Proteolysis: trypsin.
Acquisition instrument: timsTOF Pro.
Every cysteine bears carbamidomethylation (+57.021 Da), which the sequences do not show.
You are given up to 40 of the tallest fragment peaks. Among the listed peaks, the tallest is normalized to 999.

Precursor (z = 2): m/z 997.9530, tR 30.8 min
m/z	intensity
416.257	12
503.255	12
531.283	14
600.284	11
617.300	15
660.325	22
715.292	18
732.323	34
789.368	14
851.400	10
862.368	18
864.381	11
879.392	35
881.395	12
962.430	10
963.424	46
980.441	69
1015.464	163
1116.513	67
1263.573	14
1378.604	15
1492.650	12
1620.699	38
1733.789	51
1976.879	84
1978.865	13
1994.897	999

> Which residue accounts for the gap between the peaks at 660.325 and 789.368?
The gap comes to 129.043. The residue that fits is glutamate (E), residue mass 129.043.

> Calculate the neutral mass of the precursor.
1993.891 Da = 2 × (m/z − 1.00728).

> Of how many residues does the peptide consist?
Length: 16 residues.

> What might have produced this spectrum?
FNIQNDFTPEEEDQIR (prob. 99%)

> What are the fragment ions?
| m/z | ion |
|---|---|
| 416.257 | y3 |
| 503.255 | b4 |
| 531.283 | y4 |
| 617.300 | b5 |
| 660.325 | y5 |
| 715.292 | b6-17 |
| 732.323 | b6 |
| 789.368 | y6 |
| 851.400 | a7 |
| 862.368 | b7-17 |
| 879.392 | b7 |
| 962.430 | b8-18 |
| 963.424 | b8-17 |
| 980.441 | b8 |
| 1015.464 | y8 |
| 1116.513 | y9 |
| 1263.573 | y10 |
| 1378.604 | y11 |
| 1492.650 | y12 |
| 1620.699 | y13 |
| 1733.789 | y14 |
| 1994.897 | p |

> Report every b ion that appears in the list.
b4, b5, b6, b7 and b8.